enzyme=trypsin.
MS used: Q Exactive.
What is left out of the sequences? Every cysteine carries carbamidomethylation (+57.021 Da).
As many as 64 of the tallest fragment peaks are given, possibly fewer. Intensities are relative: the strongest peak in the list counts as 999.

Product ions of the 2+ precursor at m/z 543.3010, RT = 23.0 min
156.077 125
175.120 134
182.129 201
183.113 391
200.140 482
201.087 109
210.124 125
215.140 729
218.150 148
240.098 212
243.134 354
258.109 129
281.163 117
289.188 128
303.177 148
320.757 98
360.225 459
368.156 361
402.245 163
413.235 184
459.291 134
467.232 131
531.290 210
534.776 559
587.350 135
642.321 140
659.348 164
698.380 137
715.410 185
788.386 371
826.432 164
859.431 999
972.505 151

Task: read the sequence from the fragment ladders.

A precursor at m/z 543.3010 with charge 2+ means a neutral mass of 1084.587 Da.

From the C-terminus, the y series, with water plus one proton (19.018) as its origin:
y2 218.150: +199.132 = tentatively A + K, order unknown
y3 289.188: +71.038 = A
y4 360.225: +71.037 = A
y5 459.291: +99.066 = V
y6 587.350: +128.059 = Q
y7 715.410: +128.060 = Q
y9 972.505: +257.095 = tentatively C(+57.02) + P, or E + Q, order unknown
Subtracting the last y ion from MH+: 113.09 = L/I

Combined: L[257.095 Da]QQVAA[199.132 Da]. These steps give only the mass of each gap. L is written for L/I.

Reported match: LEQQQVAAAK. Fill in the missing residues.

257.095: EQ, 257.101 by calculation
199.132: AK, 199.132 by calculation
Its calculated mass is 1084.588 Da, and the precursor gives 1084.587.

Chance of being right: 99%
Interpreted peaks: 218.150 -> y2, 289.188 -> y3, 360.225 -> y4, 459.291 -> y5, 587.350 -> y6, 715.410 -> y7, 972.505 -> y9, 243.134 -> b2, 200.140 -> y2-H2O, 698.380 -> y7-NH3, 826.432 -> y8-NH3, 215.140 -> a2